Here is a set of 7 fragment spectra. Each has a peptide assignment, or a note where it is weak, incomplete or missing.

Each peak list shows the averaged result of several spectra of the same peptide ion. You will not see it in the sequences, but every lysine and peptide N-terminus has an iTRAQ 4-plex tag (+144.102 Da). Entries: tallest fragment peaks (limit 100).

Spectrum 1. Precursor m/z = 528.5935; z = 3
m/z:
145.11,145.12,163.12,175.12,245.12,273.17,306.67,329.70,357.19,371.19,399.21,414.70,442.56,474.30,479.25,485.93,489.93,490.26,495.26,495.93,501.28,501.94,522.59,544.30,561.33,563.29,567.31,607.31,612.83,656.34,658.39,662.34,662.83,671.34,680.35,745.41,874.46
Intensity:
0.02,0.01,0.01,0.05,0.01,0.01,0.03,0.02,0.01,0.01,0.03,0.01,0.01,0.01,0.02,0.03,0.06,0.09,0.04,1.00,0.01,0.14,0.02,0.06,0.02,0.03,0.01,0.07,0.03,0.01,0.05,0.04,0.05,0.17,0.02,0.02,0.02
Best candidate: QGS(+79.97)GRESPSLVSR [0.99]
Explained intensity: 68%
Species: Mus musculus
Order taken from the database: G2-S3, G4-R5, L10-S12
Interpreted peaks: 495.93 = prec-H3PO4^3 | 607.31 = y12-H3PO4^2 | 544.30 = y10^2 | 175.12 = y1 | 658.39 = y6 | 306.67 = b5-H3PO4^2 | 563.29 = b10-H3PO4^2 | 399.21 = b3-H3PO4 | 612.83 = b11-H3PO4^2 | 745.41 = y7 | 874.46 = y8 | 561.33 = y5 | 329.70 = y6^2 | 522.59 = prec-H2O^3 | 145.11 = cleaved tag | 371.19 = b6-H3PO4^2 | 656.34 = b12-H3PO4^2 | 245.12 = y2-NH3 | 474.30 = y4 | 414.70 = b7-H3PO4^2 | 273.17 = b1

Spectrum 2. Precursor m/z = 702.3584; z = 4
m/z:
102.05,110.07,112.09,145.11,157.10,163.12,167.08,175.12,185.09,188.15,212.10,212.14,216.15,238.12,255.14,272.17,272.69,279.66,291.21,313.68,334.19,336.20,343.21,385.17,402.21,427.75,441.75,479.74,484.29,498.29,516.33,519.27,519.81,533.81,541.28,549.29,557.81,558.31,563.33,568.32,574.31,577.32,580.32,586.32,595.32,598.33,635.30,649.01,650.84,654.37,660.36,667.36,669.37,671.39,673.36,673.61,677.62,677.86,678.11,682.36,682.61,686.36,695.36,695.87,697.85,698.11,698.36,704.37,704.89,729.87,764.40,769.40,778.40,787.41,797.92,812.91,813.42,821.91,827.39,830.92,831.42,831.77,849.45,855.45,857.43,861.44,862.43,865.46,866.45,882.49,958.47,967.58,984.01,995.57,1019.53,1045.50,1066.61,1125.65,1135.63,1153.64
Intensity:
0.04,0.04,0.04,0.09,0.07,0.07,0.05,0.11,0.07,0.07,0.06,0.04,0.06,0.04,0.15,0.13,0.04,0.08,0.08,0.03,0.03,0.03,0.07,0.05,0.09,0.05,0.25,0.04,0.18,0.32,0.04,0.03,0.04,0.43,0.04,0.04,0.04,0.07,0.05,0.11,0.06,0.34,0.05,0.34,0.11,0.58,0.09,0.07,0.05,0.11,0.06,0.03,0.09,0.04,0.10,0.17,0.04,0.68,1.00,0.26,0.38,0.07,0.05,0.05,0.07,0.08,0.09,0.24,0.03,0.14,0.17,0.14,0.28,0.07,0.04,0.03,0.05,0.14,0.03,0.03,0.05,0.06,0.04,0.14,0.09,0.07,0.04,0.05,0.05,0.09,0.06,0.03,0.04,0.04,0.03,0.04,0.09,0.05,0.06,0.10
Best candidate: AADRLPNLASPSAEGPPRPS(+79.97)PGTAPR [0.99]
Explained intensity: 73%
Species: Mus musculus
Order taken from the database: A2-D3, P6-N7, P11-S12, A13-E14, P16-R18, P19-S20, P21-T23
Interpreted peaks: 678.11 = prec-H3PO4^4 iso1 | 677.86 = prec-H3PO4^4 | 598.33 = y6 | 533.81 = b9^2 | 577.32 = b10^2 | 586.32 = y12-H3PO4^2 | 498.29 = b8^2 | 778.40 = y16-H3PO4^2 | 441.75 = b7^2 | 764.40 = y8-H3PO4 | 255.14 = y2-NH3 | 821.91 = y17-H3PO4^2 | 769.40 = b14^2 | 729.87 = y15-H3PO4^2 | 272.17 = y2 | 654.37 = b5-NH3 | 175.12 = y1 | 568.32 = b10-H2O^2 | 1153.64 = b10 | 145.11 = cleaved tag | 669.37 = b12^2 | 698.36 = prec-NH3^4 iso1 | 857.43 = y18-H3PO4^2 | 402.21 = b3 | 882.49 = b7 | 635.30 = y12^2 | 1066.61 = b9 | 279.66 = b4^2 | 698.11 = prec-NH3^4 | 343.21 = y3 | 558.31 = b4 | 188.15 = a1 | 185.09 = internal-SP | 649.01 = b18^3 | 157.10 = internal-SP-CO | 697.85 = prec-H2O^4 | 686.36 = y14-H3PO4^2 | 660.36 = b12-H2O^2 | 212.10 = internal-PN | 1135.63 = b10-H2O | 216.15 = b1 | 865.46 = b7-NH3 | 580.32 = y6-H2O | 385.17 = internal-PSAE | 650.84 = y13-H3PO4^2 | 866.45 = b7-NH3 iso1 | 167.08 = internal-SP-H2O | 1125.65 = a10 | 695.87 = b13-H2O^2 | 541.28 = b4-NH3 | 797.92 = b15^2 | 102.05 = imm(E) | 671.39 = b5 | 995.57 = b8 | 112.09 = imm(R-NH3) | 557.81 = y11-H3PO4^2 | 1019.53 = y21-H3PO4^2 | 967.58 = a8 | 336.20 = b5^2 | 827.39 = y16^2 | 667.36 = y7-H3PO4

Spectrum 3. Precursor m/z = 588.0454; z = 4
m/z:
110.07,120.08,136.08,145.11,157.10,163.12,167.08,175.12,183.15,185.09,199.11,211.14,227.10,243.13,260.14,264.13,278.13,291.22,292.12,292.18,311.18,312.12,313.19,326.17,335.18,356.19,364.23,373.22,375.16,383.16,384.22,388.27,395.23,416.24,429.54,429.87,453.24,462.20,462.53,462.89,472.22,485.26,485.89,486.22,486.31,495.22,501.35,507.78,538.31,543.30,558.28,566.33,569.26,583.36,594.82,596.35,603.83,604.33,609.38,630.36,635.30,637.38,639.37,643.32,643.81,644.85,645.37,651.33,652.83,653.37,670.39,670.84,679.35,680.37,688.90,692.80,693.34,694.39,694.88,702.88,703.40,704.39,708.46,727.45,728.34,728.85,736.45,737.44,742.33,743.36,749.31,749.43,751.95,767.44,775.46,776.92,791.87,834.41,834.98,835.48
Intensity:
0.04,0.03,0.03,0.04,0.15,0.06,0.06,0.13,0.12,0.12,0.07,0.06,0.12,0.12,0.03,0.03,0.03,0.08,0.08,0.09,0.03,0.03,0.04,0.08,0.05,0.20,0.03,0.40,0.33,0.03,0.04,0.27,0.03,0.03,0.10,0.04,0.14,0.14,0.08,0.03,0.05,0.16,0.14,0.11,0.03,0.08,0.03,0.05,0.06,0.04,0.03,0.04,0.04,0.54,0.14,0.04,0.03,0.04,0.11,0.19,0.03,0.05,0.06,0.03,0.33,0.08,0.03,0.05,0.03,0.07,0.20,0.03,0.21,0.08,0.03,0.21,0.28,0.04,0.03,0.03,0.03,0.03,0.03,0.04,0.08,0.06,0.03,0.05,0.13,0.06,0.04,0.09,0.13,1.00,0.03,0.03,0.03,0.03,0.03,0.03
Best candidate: DRS(+79.97)PS(+79.97)PLRGNVVPSPLPTR [0.99]
Explained intensity: 63%
Species: Mus musculus
Order taken from the database: P4-S5, P6-N10, P17-T18
Interpreted peaks: 767.44 = y7 | 583.36 = y5 | 373.22 = y3 | 643.81 = b10-H3PO4^2 | 375.16 = b5-H3PO4^2 | 693.34 = b11-H3PO4^2 | 692.80 = b10^2 | 670.39 = y6 | 356.19 = y3-NH3 | 485.26 = b3-H3PO4 | 157.10 = internal-PS-CO | 462.20 = b10^3 | 175.12 = y1 | 742.33 = b11^2 | 751.95 = y14^2 | 183.15 = internal-PL-CO | 243.13 = b3-H3PO4^2 | 185.09 = internal-PS | 749.43 = y7-H2O | 292.18 = y5^2 | 292.12 = b3^2 | 495.22 = b11^3 | 462.53 = b10^3 iso1 | 653.37 = y6-NH3 | 199.11 = internal-PT | 167.08 = internal-PS-H2O | 538.31 = internal-PLRGN | 211.14 = internal-PL | 637.38 = internal-PLRGNV | 313.19 = internal-NVV | 145.11 = cleaved tag | 384.22 = y7^2 | 749.31 = b5-H3PO4 | 566.33 = y5-NH3 | 486.31 = y4 | 835.48 = y16-H3PO4^2 iso1 | 558.28 = b8-H3PO4^2 | 834.98 = y16-H3PO4^2 | 395.23 = internal-PSPL | 791.87 = b12^2 | 260.14 = b1 | 416.24 = b2

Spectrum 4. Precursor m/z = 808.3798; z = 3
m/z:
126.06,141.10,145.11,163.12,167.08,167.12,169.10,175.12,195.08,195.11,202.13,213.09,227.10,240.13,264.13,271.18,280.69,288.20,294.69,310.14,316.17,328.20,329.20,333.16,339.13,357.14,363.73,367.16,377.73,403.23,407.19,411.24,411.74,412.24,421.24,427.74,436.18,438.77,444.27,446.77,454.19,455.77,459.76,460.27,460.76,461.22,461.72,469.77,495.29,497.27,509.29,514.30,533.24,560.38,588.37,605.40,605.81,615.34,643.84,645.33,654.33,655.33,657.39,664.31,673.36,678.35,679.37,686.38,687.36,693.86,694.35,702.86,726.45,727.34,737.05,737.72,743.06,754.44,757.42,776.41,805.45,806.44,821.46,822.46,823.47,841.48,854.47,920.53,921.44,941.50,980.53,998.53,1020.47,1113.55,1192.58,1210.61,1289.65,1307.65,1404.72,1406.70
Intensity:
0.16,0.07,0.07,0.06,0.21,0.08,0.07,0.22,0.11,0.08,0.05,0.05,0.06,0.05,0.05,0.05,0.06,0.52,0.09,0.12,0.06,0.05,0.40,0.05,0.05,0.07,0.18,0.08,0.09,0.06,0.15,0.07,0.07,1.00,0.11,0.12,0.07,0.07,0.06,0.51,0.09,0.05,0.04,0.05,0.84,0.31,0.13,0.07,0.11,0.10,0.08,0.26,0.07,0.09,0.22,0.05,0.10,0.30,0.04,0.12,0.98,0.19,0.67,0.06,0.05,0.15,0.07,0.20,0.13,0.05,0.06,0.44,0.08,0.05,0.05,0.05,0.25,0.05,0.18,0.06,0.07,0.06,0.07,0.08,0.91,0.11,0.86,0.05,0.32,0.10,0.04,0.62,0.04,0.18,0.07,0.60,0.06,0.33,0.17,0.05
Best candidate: GNKS(+79.97)PS(+79.97)PPPDGSPAATPEIR [0.99]
Explained intensity: 58%
Species: Mus musculus
Order taken from the database: S4-S6, A15-T16, P17-E18
Interpreted peaks: 654.33 = y13^2 | 854.47 = y8 | 657.39 = b4-H3PO4 | 998.53 = y10 | 1210.61 = y12 | 288.20 = y2 | 702.86 = y14^2 | 329.20 = b4-H3PO4^2 | 1307.65 = y13 | 921.44 = b6-H3PO4 | 461.22 = b6-H3PO4^2 | 514.30 = y4 | 588.37 = b3 | 175.12 = y1 | 686.38 = y6 | 757.42 = y7 | 1113.55 = y11 | 1404.72 = y14 | 407.19 = internal-PPPD | 461.72 = b6-H3PO4^2 iso1 | 427.74 = y8^2 | 310.14 = internal-PPD | 645.33 = y13-H2O^2 | 605.81 = y12^2 | 497.27 = y4-NH3 | 941.50 = y9 | 294.69 = b3^2 | 377.73 = b5-H3PO4^2 | 454.19 = internal-PPDGS | 560.38 = a3 | 167.12 = internal-PP-CO | 367.16 = internal-PPDG | 195.11 = internal-PP | 169.10 = internal-PA | 145.11 = cleaved tag | 141.10 = internal-PA-CO | 1192.58 = y12-H2O | 357.14 = internal-PDGS | 1289.65 = y13-H2O | 227.10 = internal-PE | 316.17 = b2 | 664.31 = b10-H3PO4^2 | 694.35 = y14-H2O^2 iso1 | 240.13 = internal-PAA | 754.44 = b5-H3PO4 | 213.09 = internal-PD | 202.13 = b1 | 693.86 = y14-H2O^2 | 271.18 = y2-NH3

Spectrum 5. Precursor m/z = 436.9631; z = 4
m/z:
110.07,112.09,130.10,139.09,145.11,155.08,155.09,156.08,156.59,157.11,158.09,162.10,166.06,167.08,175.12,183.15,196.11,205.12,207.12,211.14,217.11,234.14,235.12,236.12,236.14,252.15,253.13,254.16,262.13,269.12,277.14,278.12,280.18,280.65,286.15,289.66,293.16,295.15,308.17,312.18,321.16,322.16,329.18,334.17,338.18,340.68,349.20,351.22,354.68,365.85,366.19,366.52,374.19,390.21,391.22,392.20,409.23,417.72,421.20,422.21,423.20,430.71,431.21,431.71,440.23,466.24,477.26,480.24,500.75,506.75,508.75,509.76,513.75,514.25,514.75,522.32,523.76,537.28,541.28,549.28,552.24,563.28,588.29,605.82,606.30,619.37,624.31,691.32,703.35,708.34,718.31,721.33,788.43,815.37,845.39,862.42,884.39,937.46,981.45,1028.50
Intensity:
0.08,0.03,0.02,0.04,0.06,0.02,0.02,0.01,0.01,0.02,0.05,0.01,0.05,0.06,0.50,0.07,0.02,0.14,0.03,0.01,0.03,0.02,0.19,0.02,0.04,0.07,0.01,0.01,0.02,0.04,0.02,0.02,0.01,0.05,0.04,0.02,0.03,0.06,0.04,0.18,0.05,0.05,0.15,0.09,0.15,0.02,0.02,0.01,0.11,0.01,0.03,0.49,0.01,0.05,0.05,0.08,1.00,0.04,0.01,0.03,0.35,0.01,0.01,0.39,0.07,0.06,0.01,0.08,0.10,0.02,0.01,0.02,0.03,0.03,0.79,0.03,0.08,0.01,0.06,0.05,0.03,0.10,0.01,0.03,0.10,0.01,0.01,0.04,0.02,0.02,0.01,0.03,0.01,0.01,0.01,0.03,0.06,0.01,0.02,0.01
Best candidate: none found

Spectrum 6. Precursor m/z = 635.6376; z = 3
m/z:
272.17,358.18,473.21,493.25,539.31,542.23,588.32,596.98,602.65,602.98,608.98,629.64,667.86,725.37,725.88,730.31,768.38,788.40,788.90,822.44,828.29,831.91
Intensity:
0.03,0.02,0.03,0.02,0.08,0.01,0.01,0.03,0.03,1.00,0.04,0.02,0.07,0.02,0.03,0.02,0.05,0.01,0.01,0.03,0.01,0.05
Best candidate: SGS(+79.97)DAGEVRPPTPASPR [0.75]; S(+79.97)GSDAGEVRPPTPASPR [0.15]
Species: Mus musculus
Interpreted peaks (top candidate): 602.98 = prec-H3PO4^3 | 539.31 = y10^2 | 667.86 = y13^2 | 768.38 = b15-H3PO4^2 | 473.21 = b4-H3PO4 | 272.17 = y2 | 822.44 = y8 | 493.25 = b9-H3PO4^2 | 730.31 = b7-H3PO4 | 629.64 = prec-H2O^3 | 358.18 = b3-H3PO4 | 542.23 = b9^2 | 828.29 = b7

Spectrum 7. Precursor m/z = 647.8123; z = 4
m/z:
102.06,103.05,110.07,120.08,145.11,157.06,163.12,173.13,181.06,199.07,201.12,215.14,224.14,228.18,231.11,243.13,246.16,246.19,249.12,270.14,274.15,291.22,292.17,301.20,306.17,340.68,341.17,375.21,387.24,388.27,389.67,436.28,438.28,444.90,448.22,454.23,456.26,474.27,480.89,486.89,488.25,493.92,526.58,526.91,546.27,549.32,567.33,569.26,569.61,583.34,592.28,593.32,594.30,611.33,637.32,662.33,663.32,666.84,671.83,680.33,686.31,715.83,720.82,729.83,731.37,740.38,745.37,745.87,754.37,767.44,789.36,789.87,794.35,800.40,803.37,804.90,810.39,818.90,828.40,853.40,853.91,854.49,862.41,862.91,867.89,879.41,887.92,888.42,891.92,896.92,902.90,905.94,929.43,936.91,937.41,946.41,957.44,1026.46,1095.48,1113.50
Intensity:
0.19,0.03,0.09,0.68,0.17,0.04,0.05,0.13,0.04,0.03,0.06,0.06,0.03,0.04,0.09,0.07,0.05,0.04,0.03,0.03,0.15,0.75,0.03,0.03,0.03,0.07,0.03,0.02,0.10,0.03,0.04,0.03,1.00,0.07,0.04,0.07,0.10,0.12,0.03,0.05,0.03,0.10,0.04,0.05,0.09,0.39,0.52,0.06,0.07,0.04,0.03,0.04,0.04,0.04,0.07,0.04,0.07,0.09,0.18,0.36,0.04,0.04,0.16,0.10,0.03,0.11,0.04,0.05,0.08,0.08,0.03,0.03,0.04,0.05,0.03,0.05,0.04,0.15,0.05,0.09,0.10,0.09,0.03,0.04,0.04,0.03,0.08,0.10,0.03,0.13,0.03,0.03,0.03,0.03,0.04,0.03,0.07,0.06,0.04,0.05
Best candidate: ELSHS(+79.97)PPRENSFESSLEFK [0.99]
Explained intensity: 62%
Species: Mus musculus
Order taken from the database: P6-N10, S15-L16
Interpreted peaks: 438.28 = y2 | 291.22 = y1 | 120.08 = imm(F) | 567.33 = y3 | 549.32 = y3-H2O | 102.06 = imm(E) | 145.11 = cleaved tag | 720.82 = b11-H2O^2 | 818.90 = b13-H3PO4^2 | 274.15 = b1 | 173.13 = internal-LS-CO | 474.27 = b3 | 387.24 = b2 | 729.83 = b11^2 | 456.26 = b3-H2O | 110.07 = imm(H) | 767.44 = y5 | 754.37 = b12-H3PO4^2 | 637.32 = b10-H3PO4^2 | 340.68 = b5-H3PO4^2 | 243.13 = internal-LE | 215.14 = internal-LE-CO | 201.12 = internal-LS | 246.16 = a1 | 486.89 = b11^3 | 593.32 = b4-H2O | 862.91 = b14-H3PO4^2 iso1 | 794.35 = b12-H2O^2 | 611.33 = b4 | 583.34 = a4 | 867.89 = b13^2 | 686.31 = b10^2 | 594.30 = internal-PPREN | 389.67 = b5^2 | 862.41 = b14-H3PO4^2 | 946.41 = b15-NH3^2 | 803.37 = b12^2 | 306.17 = b4^2 | 341.17 = b5-H3PO4^2 iso1

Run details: Sample: Mus musculus. Ions fragmented via HCD.